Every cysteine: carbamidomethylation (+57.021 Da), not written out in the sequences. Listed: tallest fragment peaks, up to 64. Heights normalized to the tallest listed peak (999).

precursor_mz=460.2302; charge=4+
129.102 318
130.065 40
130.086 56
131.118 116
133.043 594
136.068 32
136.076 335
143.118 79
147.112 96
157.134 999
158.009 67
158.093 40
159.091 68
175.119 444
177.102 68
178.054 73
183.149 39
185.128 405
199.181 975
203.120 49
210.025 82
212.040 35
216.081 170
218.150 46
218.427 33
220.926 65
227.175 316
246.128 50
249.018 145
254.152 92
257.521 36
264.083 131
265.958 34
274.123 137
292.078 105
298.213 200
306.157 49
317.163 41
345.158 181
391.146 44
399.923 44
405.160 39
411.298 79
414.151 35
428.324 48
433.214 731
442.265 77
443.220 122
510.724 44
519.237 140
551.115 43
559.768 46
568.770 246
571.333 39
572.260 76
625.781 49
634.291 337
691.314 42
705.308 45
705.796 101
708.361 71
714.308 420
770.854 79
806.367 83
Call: IIALCMVGDHREHMR (0.99)
Chemical formula: C76H128N26O21S3; Calculated mass: 1836.8909 Da; Precursor error: +0.4 ppm; Explained intensity: 74%; Bonds covered: 11 of 14; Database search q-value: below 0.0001; From protein: Uncharacterized protein (LtaPh_1912651, A0A640KEC3); Residues: 586-600; Organism: Leishmania tarentolae; Order not fixed by the main ion series: G8-D9, H10-R11
Assigned peaks:
129.102 318 ?
130.065 40 ?
130.086 56 ?
131.118 116 ?
133.043 594 immonium C(cam)
136.068 32 ?
136.076 335 ?
143.118 79 ?
147.112 96 ?
157.134 999 internal-IA-28
158.009 67 ?
158.093 40 y1-17
159.091 68 ?
175.119 444 y1
177.102 68 ?
178.054 73 ?
183.149 39 ?
185.128 405 internal-IA
199.181 975 a2
203.120 49 ?
210.025 82 ?
212.040 35 ?
216.081 170 ?
218.150 46 ?
218.427 33 ?
220.926 65 ?
227.175 316 b2
246.128 50 internal-LC-28
249.018 145 ?
254.152 92 ?
257.521 36 ?
264.083 131 internal-CM-28
265.958 34 ?
274.123 137 internal-LC
292.078 105 internal-CM
298.213 200 b3
306.157 49 y2
317.163 41 ?
345.158 181 internal-ALC
391.146 44 internal-CMV
399.923 44 ?
405.160 39 internal-LCM
411.298 79 b4
414.151 35 ?
428.324 48 ?
433.214 731 y6^2
442.265 77 ?
443.220 122 y3
510.724 44 y8-17^2
519.237 140 y8^2
551.115 43 ?
559.768 46 y9-18^2
568.770 246 y9^2
571.333 39 b5
572.260 76 y4
625.781 49 y10-17^2
634.291 337 y10^2
691.314 42 ?
705.308 45 y11-18^2
705.796 101 y11-17^2
708.361 71 ?
714.308 420 y11^2
770.854 79 y12^2
806.367 83 y13^2

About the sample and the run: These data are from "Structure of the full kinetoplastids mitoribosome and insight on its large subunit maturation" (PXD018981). The study's record names Leishmania tarentolae and Trypanosoma cruzi cruzi. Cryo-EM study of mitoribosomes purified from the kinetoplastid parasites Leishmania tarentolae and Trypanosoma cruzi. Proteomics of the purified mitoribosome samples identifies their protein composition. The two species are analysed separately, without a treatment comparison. The enzyme used for digestion was trypsin. The spectra come from Q Exactive, and fragmentation was by HCD.